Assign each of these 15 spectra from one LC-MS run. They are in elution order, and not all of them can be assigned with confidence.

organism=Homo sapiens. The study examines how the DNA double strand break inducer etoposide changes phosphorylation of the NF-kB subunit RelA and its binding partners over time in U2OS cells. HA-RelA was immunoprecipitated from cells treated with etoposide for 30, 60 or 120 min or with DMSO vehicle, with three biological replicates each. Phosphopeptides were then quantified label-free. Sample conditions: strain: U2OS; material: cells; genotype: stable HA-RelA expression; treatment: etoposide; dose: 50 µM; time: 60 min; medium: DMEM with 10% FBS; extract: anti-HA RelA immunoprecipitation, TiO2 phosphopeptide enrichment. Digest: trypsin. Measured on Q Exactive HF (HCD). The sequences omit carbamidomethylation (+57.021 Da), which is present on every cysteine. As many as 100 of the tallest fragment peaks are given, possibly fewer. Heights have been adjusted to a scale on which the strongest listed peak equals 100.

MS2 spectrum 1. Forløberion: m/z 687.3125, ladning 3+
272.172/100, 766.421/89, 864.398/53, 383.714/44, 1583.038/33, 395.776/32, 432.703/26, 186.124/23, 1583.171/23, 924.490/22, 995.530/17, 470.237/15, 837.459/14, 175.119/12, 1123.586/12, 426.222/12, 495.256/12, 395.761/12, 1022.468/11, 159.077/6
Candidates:
#1 ASGKTS[+79.9663]QVGAASAPAKES[+79.9663]PR (55%)
#2 ASGKT[+79.9663]SQVGAASAPAKES[+79.9663]PR (30%)
#3 AS[+79.9663]GKTSQVGAASAPAKES[+79.9663]PR (5%)
Too few site-determining ions to place the modification firmly.
Protein: Treacle protein (TCOF1, Q13428)
Protein's organism: Homo sapiens
What each peak is, assuming the first: y1 at 175.12 | y2 at 272.17 | y7 at 864.40 | y7²⁺ at 432.70 | y9 at 1022.47 | b2 at 159.08 | y4-H3PO4 at 470.24 | y7-H3PO4 at 766.42 | y7-H3PO4²⁺ at 383.71 | y8-H3PO4 at 837.46 | y9-H3PO4 at 924.49 | y10-H3PO4 at 995.53 | y12-H3PO4 at 1123.59 | internal GK at 186.12

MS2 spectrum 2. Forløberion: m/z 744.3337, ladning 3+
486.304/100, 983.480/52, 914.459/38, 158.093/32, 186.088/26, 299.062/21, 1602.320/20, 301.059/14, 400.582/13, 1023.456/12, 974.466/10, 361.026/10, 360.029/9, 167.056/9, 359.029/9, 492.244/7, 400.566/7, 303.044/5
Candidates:
#1 NASSSQASTSTKS[+79.9663]PSEDPLTR (55%)
What each peak is: y4 at 486.30 | y8 at 914.46 | y19²⁺ at 1023.46 | b2 at 186.09 | y9-H3PO4 at 983.48 | y9-H3PO4²⁺ at 492.24 | y19-H3PO4²⁺ at 974.47 | a2 at 158.09

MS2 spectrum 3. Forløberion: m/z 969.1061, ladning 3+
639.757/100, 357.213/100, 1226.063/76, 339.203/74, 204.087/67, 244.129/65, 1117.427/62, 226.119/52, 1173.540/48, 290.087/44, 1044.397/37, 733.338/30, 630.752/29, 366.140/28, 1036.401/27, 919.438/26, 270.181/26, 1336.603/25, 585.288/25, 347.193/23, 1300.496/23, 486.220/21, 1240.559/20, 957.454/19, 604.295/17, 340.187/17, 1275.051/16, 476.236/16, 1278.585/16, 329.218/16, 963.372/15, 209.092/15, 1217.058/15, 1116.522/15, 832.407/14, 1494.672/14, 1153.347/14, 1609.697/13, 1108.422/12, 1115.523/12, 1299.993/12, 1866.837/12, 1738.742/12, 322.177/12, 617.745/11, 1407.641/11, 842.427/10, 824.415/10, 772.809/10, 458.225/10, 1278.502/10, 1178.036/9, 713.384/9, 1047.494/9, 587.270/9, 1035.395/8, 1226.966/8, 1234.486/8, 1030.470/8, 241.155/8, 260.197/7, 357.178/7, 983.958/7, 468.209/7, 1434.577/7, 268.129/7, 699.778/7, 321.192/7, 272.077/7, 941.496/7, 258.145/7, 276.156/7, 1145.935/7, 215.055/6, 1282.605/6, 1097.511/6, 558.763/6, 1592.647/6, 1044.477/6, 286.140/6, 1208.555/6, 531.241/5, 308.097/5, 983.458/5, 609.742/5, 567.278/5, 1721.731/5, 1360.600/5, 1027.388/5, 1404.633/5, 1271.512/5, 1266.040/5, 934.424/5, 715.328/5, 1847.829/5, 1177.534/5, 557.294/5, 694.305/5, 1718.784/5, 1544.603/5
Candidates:
#1 DKLPSTAEVKEDSAYGS[+79.9663]QSVEQEAEK (99%)
Mass error: +1.8 ppm
Protein: Nuclear factor NF-kappa-B p100 subunit (NFKB2, Q00653)
Protein's organism: Homo sapiens
Residues the ladder does not order: D1-K2, P4-A7, K10-D12, S13-A14, G16-S17, E25-K26
What each peak is: y2 at 276.16 | y3 at 347.19 | y4 at 476.24 | y5 at 604.30 | y6 at 733.34 | y7 at 832.41 | y8 at 919.44 | y9 at 1047.49 | y11 at 1271.51 | y12 at 1434.58 | y14 at 1592.65 | y23²⁺ at 1275.05 | b2 at 244.13 | b3 at 357.21 | b7 at 713.38 | b8 at 842.43 | b9 at 941.50 | y2-H2O at 258.15 | y4-H2O at 458.23 | y5-NH3 at 587.27 | y6-H2O at 715.33 | y9-NH3 at 1030.47 | y10-H3PO4 at 1116.52 | y10-H3PO4²⁺ at 558.76 | y11-H3PO4 at 1173.54 | y12-H3PO4 at 1336.60 | y13-H3PO4 at 1407.64 | y14-H3PO4 at 1494.67 | y15-H3PO4 at 1609.70 | y16-H3PO4 at 1738.74 | y17-H3PO4 at 1866.84 | y18-H3PO4²⁺ at 983.46 | y22-H3PO4²⁺ at 1177.53 | y23-H3PO4²⁺ at 1226.06 | y23-H2O²⁺ at 1266.04 | y24-H3PO4²⁺ at 1282.61 | b2-H2O at 226.12 | b3-H2O at 339.20 | b3-NH3 at 340.19 | b8-H2O at 824.42 | a3 at 329.22 | internal PST-H2O at 268.13 | internal PST at 286.14 | internal VEQ at 357.18 | internal VEQE at 486.22 | internal PSTAEV at 585.29 | y18-H3PO4²⁺ iso1 at 983.96 | y22-H3PO4²⁺ iso1 at 1178.04

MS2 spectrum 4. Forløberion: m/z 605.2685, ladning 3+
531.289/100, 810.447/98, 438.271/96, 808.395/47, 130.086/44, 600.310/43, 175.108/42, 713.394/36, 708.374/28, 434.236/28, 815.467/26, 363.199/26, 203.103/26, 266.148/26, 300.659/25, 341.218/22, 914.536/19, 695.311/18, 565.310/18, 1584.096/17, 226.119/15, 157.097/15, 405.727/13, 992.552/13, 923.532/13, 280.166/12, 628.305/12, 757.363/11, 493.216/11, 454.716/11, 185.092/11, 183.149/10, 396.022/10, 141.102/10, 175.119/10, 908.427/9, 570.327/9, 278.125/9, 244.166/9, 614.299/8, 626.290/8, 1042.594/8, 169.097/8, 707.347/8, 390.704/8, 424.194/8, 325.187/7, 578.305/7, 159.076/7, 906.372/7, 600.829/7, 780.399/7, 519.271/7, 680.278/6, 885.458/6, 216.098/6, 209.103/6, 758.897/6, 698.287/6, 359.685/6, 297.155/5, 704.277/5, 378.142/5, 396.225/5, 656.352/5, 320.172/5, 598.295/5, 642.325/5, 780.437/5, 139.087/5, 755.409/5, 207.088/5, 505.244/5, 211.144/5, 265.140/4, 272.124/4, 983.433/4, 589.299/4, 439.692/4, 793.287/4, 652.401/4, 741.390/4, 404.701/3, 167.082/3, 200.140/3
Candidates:
#1 TTSQAHS[+79.9663]LPLS[+79.9663]PASTR (95%)
Mass error: +1.5 ppm
Protein: Nuclear factor NF-kappa-B p105 subunit (NFKB1, P19838)
Protein's organism: Homo sapiens
Residues the ladder does not order: S3-H6, P9-L10, S14-T15
What each peak is: y1 at 175.12 | y3 at 363.20 | y4 at 434.24 | y5 at 531.29 | y5²⁺ at 266.15 | y6 at 698.29 | y8 at 908.43 | y8²⁺ at 454.72 | b2 at 203.10 | b6 at 626.29 | b7 at 793.29 | b8 at 906.37 | y6-H3PO4 at 600.31 | y6-H2O at 680.28 | y6-H3PO4²⁺ at 300.66 | y7-H3PO4 at 713.39 | y8-H3PO4 at 810.45 | y8-H3PO4²⁺ at 405.73 | y9-H3PO4 at 923.53 | y11-H3PO4²⁺ at 614.30 | y14-H3PO4²⁺ at 757.36 | b2-H2O at 185.09 | b3-H2O at 272.12 | b7-H3PO4 at 695.31 | b8-H3PO4 at 808.40 | b8-H3PO4²⁺ at 404.70 | b9-H2O²⁺ at 493.22 | a2 at 175.11 | a6 at 598.30 | internal AS at 159.08 | internal LP-CO at 183.15 | internal AH at 209.10 | internal LP at 211.14 | internal SQ at 216.10 | internal S[+79.9663]LP at 378.14 | internal SQAH at 424.19
Probably mixed in: APQVYTIPPPK (2+, m/z 605.85): b2 at 169.10 | y2 at 244.17 | b3 at 297.16 | y3 at 341.22 | b4 at 396.23 | y4 at 438.27 | y6 at 652.40 | y7 at 815.47 | y8 at 914.54 | y9 at 1042.59

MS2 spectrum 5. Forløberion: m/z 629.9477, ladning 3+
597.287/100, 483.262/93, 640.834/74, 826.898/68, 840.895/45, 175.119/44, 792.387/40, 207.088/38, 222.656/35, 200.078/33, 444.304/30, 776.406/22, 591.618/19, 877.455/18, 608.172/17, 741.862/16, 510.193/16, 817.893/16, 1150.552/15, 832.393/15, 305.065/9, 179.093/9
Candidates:
#1 HS[+79.9663]TSDLSDATFSDIRR (90%)
Mass error: +2.8 ppm
Protein: Rho GTPase-activating protein 23 (ARHGAP23, Q9P227)
Protein's organism: Homo sapiens
Residues the ladder does not order: H1-S2, S4-D5, L6-D8, A9-D13, I14-R15
What each peak is: y1 at 175.12 | y3 at 444.30 | y3²⁺ at 222.66 | y8²⁺ at 483.26 | y11²⁺ at 640.83 | y13²⁺ at 741.86 | y14²⁺ at 792.39 | b2 at 305.07 | b5 at 608.17 | y6-NH3 at 776.41 | y7-NH3 at 877.46 | y10-NH3 at 1150.55 | y15-H3PO4²⁺ at 826.90 | b2-H3PO4 at 207.09 | b5-H3PO4 at 510.19 | parent-H3PO4³⁺ at 597.29

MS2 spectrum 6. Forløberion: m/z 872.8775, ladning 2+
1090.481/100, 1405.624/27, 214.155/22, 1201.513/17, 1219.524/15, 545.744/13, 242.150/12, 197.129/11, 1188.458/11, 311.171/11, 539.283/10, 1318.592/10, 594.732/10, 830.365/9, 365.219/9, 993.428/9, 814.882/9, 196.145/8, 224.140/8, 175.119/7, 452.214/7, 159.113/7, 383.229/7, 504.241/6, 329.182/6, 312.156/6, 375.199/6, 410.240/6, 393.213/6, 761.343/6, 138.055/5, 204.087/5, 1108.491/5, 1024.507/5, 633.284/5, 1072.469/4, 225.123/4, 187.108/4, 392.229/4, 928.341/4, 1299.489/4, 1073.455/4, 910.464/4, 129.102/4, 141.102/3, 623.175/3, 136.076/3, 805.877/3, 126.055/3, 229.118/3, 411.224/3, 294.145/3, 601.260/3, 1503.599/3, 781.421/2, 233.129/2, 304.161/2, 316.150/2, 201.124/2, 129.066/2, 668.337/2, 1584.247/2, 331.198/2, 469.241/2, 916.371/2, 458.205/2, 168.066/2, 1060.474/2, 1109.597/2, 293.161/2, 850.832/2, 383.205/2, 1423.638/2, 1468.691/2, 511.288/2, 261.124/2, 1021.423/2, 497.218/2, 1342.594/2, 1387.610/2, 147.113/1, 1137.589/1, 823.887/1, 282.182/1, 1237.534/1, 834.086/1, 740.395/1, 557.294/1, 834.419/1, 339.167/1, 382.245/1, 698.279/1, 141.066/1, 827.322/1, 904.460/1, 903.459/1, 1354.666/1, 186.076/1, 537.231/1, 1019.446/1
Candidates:
#1 QLSVEPYS[+79.9663]QEEAER (99%)
Mass error: +3.0 ppm
Protein: Zinc finger protein 593 (ZNF593, O00488)
Protein's organism: Homo sapiens
Residues the ladder does not order: Q1-L2, V4-E5, P6-Y7
What each peak is: y1 at 175.12 | y2 at 304.16 | y3 at 375.20 | y4 at 504.24 | y5 at 633.28 | y6 at 761.34 | y7 at 928.34 | y9 at 1188.46 | y9²⁺ at 594.73 | y12 at 1503.60 | b2 at 242.15 | b3 at 329.18 | b5 at 557.29 | y7-H3PO4 at 830.37 | y8-H3PO4 at 993.43 | y8-H3PO4²⁺ at 497.22 | y9-H3PO4 at 1090.48 | y9-H3PO4²⁺ at 545.74 | y10-H3PO4 at 1219.52 | y10-H2O at 1299.49 | y11-H3PO4 at 1318.59 | y12-H3PO4 at 1405.62 | b2-H2O at 224.14 | b2-NH3 at 225.12 | b3-H2O at 311.17 | b3-NH3 at 312.16 | b4-H2O at 410.24 | b4-NH3 at 411.22 | b5-H2O at 539.28 | a2 at 214.16 | parent-H3PO4²⁺ at 823.89 | internal SV-CO at 159.11 | internal SV at 187.11 | internal LS at 201.12 | internal VE at 229.12 | internal PY-CO at 233.13 | internal PY at 261.12 | internal SVE at 316.15 | immonium Y at 136.08

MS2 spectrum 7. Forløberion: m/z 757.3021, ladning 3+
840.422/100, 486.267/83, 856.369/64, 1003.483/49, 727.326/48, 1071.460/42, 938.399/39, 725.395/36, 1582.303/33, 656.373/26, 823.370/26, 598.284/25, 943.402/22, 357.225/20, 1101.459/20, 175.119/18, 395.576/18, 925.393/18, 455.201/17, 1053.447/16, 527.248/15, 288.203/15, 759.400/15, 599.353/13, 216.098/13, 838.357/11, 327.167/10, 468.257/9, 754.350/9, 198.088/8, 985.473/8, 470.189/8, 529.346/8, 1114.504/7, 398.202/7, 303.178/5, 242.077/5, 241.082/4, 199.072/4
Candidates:
#1 KGPDEAEESQYDS[+79.9663]GIES[+79.9663]LR (99%)
Mass error: +0.9 ppm
Protein: NF-kappa-B inhibitor epsilon (NFKBIE, O00221)
Protein's organism: Homo sapiens
Residues the ladder does not order: K1-D4, Y11-S13, G14-E16
What each peak is: y1 at 175.12 | y2 at 288.20 | y3 at 455.20 | y6 at 754.35 | b4 at 398.20 | b5 at 527.25 | b6 at 598.28 | b7 at 727.33 | b8 at 856.37 | b9 at 943.40 | b10 at 1071.46 | y3-H3PO4 at 357.23 | y4-H3PO4 at 486.27 | y5-H3PO4 at 599.35 | y6-H3PO4 at 656.37 | y7-H3PO4 at 823.37 | y8-H3PO4 at 938.40 | y9-H3PO4 at 1101.46 | b8-H2O at 838.36 | b9-H2O at 925.39 | b10-H2O at 1053.45 | internal SQ-H2O at 198.09 | internal SQ at 216.10

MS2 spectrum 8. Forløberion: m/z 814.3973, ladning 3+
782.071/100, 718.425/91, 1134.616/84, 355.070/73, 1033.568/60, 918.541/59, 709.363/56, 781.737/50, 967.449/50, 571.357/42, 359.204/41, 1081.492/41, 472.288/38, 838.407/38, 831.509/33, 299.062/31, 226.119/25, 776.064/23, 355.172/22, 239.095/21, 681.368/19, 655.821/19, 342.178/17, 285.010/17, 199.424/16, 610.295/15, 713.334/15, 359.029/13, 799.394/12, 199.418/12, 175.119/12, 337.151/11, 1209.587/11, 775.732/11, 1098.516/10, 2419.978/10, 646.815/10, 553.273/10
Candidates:
#1 S[+79.9663]REPTGVEENKTDSLFVLPSR (90%)
#2 SREPT[+79.9663]GVEENKTDSLFVLPSR (5%)
Too few site-determining ions to place the modification firmly.
Mass error: +2.7 ppm
Protein: E3 ubiquitin-protein ligase RBBP6 (RBBP6, Q7Z6E9)
Protein's organism: Homo sapiens
Residues the ladder does not order: S1-K11, P19-S20
What each peak is, assuming the first: y1 at 175.12 | y3 at 359.20 | y4 at 472.29 | y5 at 571.36 | y6 at 718.43 | y7 at 831.51 | y8 at 918.54 | y9 at 1033.57 | y10 at 1134.62 | y3-NH3 at 342.18 | b3-H3PO4 at 355.17 | b5-H3PO4 at 553.27 | b6-H3PO4 at 610.30 | b7-H3PO4 at 709.36 | b8-H3PO4 at 838.41 | b9-H3PO4 at 967.45 | b10-H3PO4 at 1081.49 | b11-H3PO4 at 1209.59 | b12-H3PO4²⁺ at 655.82 | b13-H3PO4²⁺ at 713.33 | parent-H3PO4³⁺ at 781.74 | parent-H3PO4³⁺ iso1 at 782.07

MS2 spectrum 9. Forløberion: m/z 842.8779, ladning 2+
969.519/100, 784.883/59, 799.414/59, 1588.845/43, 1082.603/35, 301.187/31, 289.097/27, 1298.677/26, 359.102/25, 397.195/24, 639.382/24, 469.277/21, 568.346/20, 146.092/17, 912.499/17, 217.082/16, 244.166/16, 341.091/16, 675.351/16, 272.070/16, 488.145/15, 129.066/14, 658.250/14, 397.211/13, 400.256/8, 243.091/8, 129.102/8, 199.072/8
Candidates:
#1 QCSELGICAVS[+79.9663]VGPK (99%)
Mass error: +3.0 ppm
Protein: Nuclear factor NF-kappa-B p100 subunit (NFKB2, Q00653)
Protein's organism: Homo sapiens
Residues the ladder does not order: Q1-C2, S3-S11, P14-K15
What each peak is: y2 at 244.17 | y3 at 301.19 | y4 at 400.26 | b2 at 289.10 | y1-H2O at 129.10 | y5-H3PO4 at 469.28 | y6-H3PO4 at 568.35 | y7-H3PO4 at 639.38 | y8-H3PO4 at 799.41 | y9-H3PO4 at 912.50 | y10-H3PO4 at 969.52 | y11-H3PO4 at 1082.60 | y13-H3PO4 at 1298.68 | b2-NH3 at 272.07 | b3-NH3 at 359.10 | b4-NH3 at 488.15 | b6-NH3 at 658.25 | internal SE-H2O at 199.07 | internal SE at 217.08

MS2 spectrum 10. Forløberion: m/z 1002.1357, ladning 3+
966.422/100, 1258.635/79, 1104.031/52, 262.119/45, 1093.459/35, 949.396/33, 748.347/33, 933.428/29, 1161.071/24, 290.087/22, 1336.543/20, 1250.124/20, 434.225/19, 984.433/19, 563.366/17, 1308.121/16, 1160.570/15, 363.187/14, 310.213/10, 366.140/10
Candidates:
#1 GFGEPVLPRPPS[+79.9663]LIQNECGQGEQASEK (90%)
Mass error: +1.8 ppm
Protein: BRCA1-A complex subunit RAP80 (UIMC1, Q96RL1)
Protein's organism: Homo sapiens
Residues the ladder does not order: G1-G3, E4-Q15, N16-E17, G19-Q20, G21-Q23, S25-K27
What each peak is: y3 at 363.19 | y4 at 434.23 | y7 at 748.35 | y9 at 933.43 | y10 at 1093.46 | y12 at 1336.54 | b3 at 262.12 | y20-H3PO4²⁺ at 1104.03 | y21-H3PO4²⁺ at 1160.57 | y23-H3PO4²⁺ at 1258.64 | internal PVL at 310.21 | internal PVLPR at 563.37 | y21-H3PO4²⁺ iso1 at 1161.07

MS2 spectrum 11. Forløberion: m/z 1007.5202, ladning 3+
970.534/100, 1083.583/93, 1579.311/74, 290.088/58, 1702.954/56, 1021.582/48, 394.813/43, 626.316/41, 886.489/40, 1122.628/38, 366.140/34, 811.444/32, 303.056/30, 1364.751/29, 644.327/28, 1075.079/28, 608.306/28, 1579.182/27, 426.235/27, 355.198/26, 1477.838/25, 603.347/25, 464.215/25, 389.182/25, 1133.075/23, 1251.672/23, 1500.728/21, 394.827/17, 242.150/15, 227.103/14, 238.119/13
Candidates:
#1 AAESLTAIPEPAS[+79.9663]PQLLETPIHASQIQK (90%)
Mass error: +4.0 ppm
Protein: Mediator of DNA damage checkpoint protein 1 (MDC1, Q14676)
Protein's organism: Homo sapiens
Residues the ladder does not order: A1-A7, I8-S13, P14-Q15, P20-I21, H22-A23, S24-K28
What each peak is: y5 at 603.35 | y7 at 811.44 | y9 at 1021.58 | y10 at 1122.63 | y11 at 1251.67 | y12 at 1364.75 | y13 at 1477.84 | y15 at 1702.95 | b7 at 644.33 | y16-H3PO4²⁺ at 886.49 | y18-H3PO4²⁺ at 970.53 | y20-H3PO4²⁺ at 1083.58 | b7-H2O at 626.32 | internal PE at 227.10 | internal QL at 242.15

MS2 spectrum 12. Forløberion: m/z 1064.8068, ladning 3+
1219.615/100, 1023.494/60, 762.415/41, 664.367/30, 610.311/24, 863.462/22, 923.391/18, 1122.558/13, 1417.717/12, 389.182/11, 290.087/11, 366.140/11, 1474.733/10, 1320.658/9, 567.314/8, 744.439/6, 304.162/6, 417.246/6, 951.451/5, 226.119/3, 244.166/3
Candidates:
#1 VS[+79.9663]GTLDT[+79.9663]PEKTVDSQGPTPVCTPTFLER (20%)
#2 VSGTLDT[+79.9663]PEKTVDS[+79.9663]QGPTPVCTPTFLER (20%)
#3 VS[+79.9663]GTLDTPEKTVDS[+79.9663]QGPTPVCTPTFLER (10%)
#4 VSGTLDT[+79.9663]PEKT[+79.9663]VDSQGPTPVCTPTFLER (10%)
Too few site-determining ions to place the modification firmly.
What each peak is, assuming the first: y2 at 304.16 | y3 at 417.25 | y6 at 762.42 | y7 at 863.46 | y8 at 1023.49 | y9 at 1122.56 | y10 at 1219.62 | y10²⁺ at 610.31 | y11 at 1320.66 | y12 at 1417.72 | y13 at 1474.73 | b3-H3PO4 at 226.12

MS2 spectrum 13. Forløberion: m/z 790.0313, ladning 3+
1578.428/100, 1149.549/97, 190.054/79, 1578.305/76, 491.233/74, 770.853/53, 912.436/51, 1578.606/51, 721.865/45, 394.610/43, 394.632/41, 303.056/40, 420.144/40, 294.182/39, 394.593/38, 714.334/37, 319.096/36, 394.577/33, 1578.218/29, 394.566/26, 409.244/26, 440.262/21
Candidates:
#1 [+42.0106]-M[+15.9949]ETPTPLPPVPAS[+79.9663]PTCNPAPR (90%)
Mass error: +3.4 ppm
Protein: Zinc finger and BTB domain-containing protein 9 (ZBTB9, Q96C00)
Protein's organism: Homo sapiens
Residues the ladder does not order: P4-L7, P8-S13, P14-T15, C16-N17, P18-R21
What each peak is: y4 at 440.26 | y6 at 714.33 | y8 at 912.44 | y14²⁺ at 770.85 | b1 at 190.05 | b2 at 319.10 | b3 at 420.14 | y9-H3PO4²⁺ at 491.23 | y11-H3PO4 at 1149.55 | y14-H3PO4²⁺ at 721.87 | internal PPV at 294.18 | internal PTPL at 409.24

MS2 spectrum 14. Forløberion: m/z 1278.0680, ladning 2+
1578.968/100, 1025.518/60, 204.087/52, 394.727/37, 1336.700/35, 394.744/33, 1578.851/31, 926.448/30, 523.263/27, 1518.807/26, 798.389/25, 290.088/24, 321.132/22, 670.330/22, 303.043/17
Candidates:
#1 DAVFDGSSCIS[+79.9663]PTIVQQFGYQR (90%)
Mass error: +0.6 ppm
Protein: RAF proto-oncogene serine/threonine-protein kinase (RAF1, P04049)
Protein's organism: Homo sapiens
Residues the ladder does not order: D1-S11, P12-I14, G19-R22
What each peak is: y4 at 523.26 | y5 at 670.33 | y6 at 798.39 | y7 at 926.45 | y8 at 1025.52 | y11 at 1336.70 | y13-H3PO4 at 1518.81

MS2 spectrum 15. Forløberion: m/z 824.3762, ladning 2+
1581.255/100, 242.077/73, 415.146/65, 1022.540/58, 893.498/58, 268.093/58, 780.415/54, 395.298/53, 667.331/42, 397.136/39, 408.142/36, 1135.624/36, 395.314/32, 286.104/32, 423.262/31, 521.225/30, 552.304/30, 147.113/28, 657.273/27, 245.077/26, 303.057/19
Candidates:
#1 S[+79.9663]TDELEIIDEYIK (55%)
#2 ST[+79.9663]DELEIIDEYIK (40%)
Too few site-determining ions to place the modification firmly.
Protein: Transcription factor RelB (RELB, Q01201)
Protein's organism: Homo sapiens
What each peak is, assuming the first: y1 at 147.11 | y3 at 423.26 | y4 at 552.30 | y5 at 667.33 | y6 at 780.42 | y7 at 893.50 | y8 at 1022.54 | y9 at 1135.62 | b3-H3PO4 at 286.10 | b4-H3PO4 at 415.15 | b6-H3PO4 at 657.27 | internal DE at 245.08 | internal DEY at 408.14 | internal IDEY at 521.23